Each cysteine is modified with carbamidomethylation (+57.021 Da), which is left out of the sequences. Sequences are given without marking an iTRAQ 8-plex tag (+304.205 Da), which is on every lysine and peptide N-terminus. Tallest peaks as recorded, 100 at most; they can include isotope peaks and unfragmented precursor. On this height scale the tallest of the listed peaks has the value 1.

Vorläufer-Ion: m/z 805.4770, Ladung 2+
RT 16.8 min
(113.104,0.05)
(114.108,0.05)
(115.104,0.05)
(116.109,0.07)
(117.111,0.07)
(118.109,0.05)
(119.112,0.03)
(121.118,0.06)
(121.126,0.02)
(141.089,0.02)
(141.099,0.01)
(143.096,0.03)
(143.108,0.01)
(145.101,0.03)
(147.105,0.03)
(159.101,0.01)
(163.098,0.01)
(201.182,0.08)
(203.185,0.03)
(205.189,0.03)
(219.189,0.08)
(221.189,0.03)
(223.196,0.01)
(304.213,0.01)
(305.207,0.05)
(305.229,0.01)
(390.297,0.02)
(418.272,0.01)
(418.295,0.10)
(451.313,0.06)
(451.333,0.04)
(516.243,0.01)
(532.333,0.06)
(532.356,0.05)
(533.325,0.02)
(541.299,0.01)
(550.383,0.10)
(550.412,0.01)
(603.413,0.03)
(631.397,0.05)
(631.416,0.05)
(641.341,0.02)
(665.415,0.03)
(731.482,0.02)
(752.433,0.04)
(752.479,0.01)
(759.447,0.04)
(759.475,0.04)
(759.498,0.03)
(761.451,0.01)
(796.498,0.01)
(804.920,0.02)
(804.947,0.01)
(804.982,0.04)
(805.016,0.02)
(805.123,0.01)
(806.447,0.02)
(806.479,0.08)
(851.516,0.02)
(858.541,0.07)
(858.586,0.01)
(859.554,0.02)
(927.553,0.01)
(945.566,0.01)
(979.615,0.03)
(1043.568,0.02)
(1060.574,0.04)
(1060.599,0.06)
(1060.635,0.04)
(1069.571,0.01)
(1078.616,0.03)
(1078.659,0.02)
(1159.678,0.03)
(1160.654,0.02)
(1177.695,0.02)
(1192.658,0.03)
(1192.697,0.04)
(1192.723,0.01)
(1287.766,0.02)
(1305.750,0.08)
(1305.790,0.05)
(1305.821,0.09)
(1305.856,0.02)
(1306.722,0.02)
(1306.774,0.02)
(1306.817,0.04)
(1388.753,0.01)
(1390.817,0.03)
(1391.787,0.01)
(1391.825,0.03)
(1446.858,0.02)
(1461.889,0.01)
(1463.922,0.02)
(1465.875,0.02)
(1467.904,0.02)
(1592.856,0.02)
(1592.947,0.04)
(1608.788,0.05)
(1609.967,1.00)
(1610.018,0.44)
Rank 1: LNVQVSDVK
P(correct): 99%
Molecular formula: C57[13C]14H124N18[15N]2O21; Calculated monoisotopic mass: 1608.9660 Da; Error: -16.5 ppm; Explained intensity: 50%; Cleavages seen: 8 of 8
Fragment ions:
y_1	451.31
y_2	550.38
y_3	665.42
y_4	752.43
y_5	851.52
y_7	1078.66
y_8	1192.70
b_1	418.30
b_2	532.33
b_3	631.42
b_4	759.48
b_5	858.54
b_6	945.57
b_7	1060.60
b_8	1159.68
y_7-H2O	1060.64
b_6-H2O	927.55
b_7-NH3	1043.57
a_1	390.30
a_3	603.41
precursor-H2O^2	796.50
precursor	1609.97
tag reporter	113.10
tag reporter	114.11
tag reporter	115.10
tag reporter	116.11
tag reporter	117.11
tag reporter	118.11
tag reporter	119.11
tag reporter	121.12

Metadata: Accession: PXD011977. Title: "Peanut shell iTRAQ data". The biological source of the sample is Arachis hypogaea. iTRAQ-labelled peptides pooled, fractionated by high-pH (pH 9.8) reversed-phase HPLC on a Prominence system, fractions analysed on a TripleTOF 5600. Conditions of this sample: run type: fraction series; material: shell; extract: high-pH reversed-phase peptide fraction; itraq channels: mixed treatment conditions. The protease here was trypsin. Tandem mass spectra were obtained on TripleTOF 5600.